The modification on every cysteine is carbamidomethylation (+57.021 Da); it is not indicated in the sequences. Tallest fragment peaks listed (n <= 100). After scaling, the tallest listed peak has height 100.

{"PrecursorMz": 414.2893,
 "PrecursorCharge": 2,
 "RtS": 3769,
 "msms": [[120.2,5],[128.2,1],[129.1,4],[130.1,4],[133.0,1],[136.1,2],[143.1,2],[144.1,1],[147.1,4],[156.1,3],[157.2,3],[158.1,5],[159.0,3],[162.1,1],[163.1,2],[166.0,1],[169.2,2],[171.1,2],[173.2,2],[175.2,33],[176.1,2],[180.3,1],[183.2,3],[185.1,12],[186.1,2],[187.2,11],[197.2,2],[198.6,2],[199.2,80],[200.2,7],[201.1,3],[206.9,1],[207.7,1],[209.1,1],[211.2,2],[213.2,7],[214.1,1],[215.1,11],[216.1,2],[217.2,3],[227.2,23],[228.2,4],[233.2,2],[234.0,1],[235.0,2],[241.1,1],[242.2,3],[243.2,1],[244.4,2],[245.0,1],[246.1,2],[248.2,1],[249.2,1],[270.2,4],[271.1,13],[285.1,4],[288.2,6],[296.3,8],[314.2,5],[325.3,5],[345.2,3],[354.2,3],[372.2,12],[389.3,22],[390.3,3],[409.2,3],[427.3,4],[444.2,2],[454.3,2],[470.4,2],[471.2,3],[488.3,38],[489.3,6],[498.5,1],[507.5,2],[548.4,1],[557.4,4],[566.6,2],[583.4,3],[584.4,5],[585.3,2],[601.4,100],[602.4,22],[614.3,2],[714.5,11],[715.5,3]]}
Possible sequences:
1. LILVTLR - 98%
Monoisotopic mass: 826.5640 Da | Mass error: +0.0 ppm | Matched intensity: 67% | Cleavages seen: 6 of 6 | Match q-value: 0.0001
Interpreted peaks: [(175.2, "y1 +R"), (288.2, "y2 +L"), (389.3, "y3 +T"), (488.3, "y4 +V"), (601.4, "y5 +L"), (714.5, "y6 +I"), (227.2, "b2 +LI"), (157.2, "y1-H2O"), (158.1, "y1-NH3"), (270.2, "y2-H2O"), (271.1, "y2-NH3"), (372.2, "y3-NH3"), (583.4, "y5-H2O"), (584.4, "y5-NH3"), (199.2, "a2"), (390.3, "y3 13C"), (489.3, "y4 13C"), (585.3, "y5-NH3 13C"), (602.4, "y5 13C"), (715.5, "y6 13C")]

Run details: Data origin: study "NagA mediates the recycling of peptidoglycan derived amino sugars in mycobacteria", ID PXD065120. Species sampled: Mycolicibacterium smegmatis. Sample details: material: whole cells; medium: Middlebrook 7H9; time: mid-exponential phase (OD600 0.8); genotype: wild type. Proteins were cut into peptides with trypsin. Acquisition instrument: Orbitrap Fusion. Fragment masses are of low resolution, good to about 0.5 m/z.